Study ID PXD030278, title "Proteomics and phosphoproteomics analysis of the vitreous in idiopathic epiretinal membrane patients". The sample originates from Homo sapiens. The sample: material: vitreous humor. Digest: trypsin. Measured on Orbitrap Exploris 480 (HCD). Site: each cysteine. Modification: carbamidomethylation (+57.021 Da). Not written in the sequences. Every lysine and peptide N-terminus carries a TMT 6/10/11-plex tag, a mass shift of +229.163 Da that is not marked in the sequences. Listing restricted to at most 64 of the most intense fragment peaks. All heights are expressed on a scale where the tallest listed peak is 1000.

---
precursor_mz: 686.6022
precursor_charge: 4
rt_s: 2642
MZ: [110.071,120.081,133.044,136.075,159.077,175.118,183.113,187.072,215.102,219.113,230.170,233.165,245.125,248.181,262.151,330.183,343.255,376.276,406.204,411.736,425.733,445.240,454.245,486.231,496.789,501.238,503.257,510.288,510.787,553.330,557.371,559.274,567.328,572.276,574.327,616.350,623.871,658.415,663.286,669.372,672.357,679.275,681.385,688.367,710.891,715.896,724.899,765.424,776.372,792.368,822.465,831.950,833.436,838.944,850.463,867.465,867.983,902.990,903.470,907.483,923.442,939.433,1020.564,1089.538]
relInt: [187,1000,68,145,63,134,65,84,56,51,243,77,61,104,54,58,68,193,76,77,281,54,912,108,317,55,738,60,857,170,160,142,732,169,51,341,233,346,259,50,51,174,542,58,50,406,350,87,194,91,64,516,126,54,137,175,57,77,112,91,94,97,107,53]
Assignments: nothing assigned
Shortlist: unassigned